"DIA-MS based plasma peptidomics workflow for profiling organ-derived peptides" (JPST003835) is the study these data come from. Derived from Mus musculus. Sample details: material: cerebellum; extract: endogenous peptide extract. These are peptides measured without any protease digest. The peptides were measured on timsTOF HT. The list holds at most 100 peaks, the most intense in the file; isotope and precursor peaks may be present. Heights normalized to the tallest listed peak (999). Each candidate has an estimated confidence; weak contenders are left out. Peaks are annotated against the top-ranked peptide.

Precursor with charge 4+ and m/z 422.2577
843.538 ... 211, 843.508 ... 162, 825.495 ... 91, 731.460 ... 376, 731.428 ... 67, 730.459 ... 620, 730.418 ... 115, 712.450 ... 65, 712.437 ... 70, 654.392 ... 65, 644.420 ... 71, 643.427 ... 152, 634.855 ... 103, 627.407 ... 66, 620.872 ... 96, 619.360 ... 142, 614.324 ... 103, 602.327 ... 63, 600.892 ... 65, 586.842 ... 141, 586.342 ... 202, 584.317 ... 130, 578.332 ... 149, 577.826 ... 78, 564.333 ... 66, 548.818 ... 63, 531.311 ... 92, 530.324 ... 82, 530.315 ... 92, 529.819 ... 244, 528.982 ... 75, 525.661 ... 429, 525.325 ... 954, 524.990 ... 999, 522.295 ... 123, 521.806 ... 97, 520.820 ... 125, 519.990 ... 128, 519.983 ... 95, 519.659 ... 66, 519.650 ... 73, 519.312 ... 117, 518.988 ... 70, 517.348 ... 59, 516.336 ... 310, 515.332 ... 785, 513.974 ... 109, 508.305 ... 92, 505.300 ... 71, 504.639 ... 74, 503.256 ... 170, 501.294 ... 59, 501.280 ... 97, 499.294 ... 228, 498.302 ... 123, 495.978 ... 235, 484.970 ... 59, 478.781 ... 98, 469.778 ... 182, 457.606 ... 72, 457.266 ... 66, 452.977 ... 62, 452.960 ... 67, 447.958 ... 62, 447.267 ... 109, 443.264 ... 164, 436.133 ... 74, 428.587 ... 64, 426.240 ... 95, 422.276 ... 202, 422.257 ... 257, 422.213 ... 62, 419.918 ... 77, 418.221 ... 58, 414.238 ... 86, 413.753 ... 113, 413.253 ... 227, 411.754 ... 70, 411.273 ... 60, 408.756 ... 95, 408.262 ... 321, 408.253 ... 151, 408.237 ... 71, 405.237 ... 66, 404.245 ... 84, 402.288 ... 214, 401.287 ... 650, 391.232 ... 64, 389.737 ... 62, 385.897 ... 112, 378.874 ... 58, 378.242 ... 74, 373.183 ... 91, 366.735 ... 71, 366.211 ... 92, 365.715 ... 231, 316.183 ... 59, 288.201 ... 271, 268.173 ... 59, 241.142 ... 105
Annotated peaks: [(288.201, "y2"), (373.183, "int SER"), (391.232, "b10 3+"), (401.287, "y3"), (402.288, "y3 isotope"), (422.257, "p 4+"), (443.264, "int LSKN"), (452.960, "y11 3+"), (469.778, "b8-H2O 2+"), (478.781, "b8 2+"), (495.978, "y12 3+"), (498.302, "y4-NH3"), (501.280, "int SERK"), (504.639, "b13 3+"), (515.332, "y4"), (516.336, "y4 isotope"), (522.295, "b9 2+"), (524.990, "y13 3+"), (525.325, "y13 3+ isotope"), (525.661, "y13 3+ 2nd isotope"), (577.826, "b10-NH3 2+"), (586.342, "b10 2+"), (586.842, "b10 2+ isotope"), (600.892, "y10 2+"), (614.324, "b5"), (634.855, "b11-NH3 2+"), (643.427, "y5"), (712.450, "y6-H2O"), (730.459, "y6"), (731.460, "y6 isotope"), (843.508, "p 2+"), (843.538, "y7")]
Likeliest peptide: (+42.01)-ASERKTKLSKNLLR
Confidence: firm
Error: +4.1 ppm
Intensity explained: 56%
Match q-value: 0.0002
Protein match: M-phase phosphoprotein 6 (Mphosph6, Q9D1Q1)
Protein's organism: Mus musculus
Neutral mass: 1685.002 Da
Order not shown by the fragments: T6-K7